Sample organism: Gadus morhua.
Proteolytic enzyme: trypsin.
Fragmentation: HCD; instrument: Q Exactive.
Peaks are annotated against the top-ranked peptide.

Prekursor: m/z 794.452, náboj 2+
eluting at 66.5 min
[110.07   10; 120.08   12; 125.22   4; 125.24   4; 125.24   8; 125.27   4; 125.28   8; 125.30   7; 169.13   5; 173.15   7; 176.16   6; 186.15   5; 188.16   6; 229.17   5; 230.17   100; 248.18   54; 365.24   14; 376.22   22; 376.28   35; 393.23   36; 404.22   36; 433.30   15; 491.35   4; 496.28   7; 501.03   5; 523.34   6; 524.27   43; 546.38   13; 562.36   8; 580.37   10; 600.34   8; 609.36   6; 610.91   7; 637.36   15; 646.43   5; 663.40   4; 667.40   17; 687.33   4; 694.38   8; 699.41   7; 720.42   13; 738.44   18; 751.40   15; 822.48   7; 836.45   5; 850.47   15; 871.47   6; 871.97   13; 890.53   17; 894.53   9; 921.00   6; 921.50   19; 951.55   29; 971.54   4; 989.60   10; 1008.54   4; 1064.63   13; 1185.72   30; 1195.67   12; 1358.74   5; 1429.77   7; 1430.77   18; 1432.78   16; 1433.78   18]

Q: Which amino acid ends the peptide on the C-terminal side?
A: Lysine, written K.

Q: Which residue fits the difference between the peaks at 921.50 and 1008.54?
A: Observed 87.04, residue mass 87.03, matched to serine (S).

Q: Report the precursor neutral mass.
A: 1586.889 Da, i.e. (m/z − 1.00728) × 2.

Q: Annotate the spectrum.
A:
y1+ 376.28
y2+ 523.34
y3+ 580.37
y4+ 667.40
y5+ 738.44
y7+ 894.53
y8+ 951.55
y9+ 1064.63
y10+ 1195.67
b1+ 393.23
b2+ 524.27
b3+ 637.36
b4+ 694.38
b5+ 751.40
b6+ 850.47
b7+ 921.50
b8+ 1008.54
y3-H2O+ 562.36
y5-H2O+ 720.42
a1+ 365.24
a2+ 496.28
a3+ 609.36
a6+ 822.48
immonium F 120.08
tag ion 230.17

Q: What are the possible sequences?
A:
1) (+229.16)-YMIGGVASGFK(+229.16) | 99%

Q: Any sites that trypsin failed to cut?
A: None were missed.

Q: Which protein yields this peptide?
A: Gelsolin (gsna, A0A8C5FE14), residues 177 to 187.

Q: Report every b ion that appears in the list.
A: b1, b2, b3, b4, b5, b6, b7 and b8.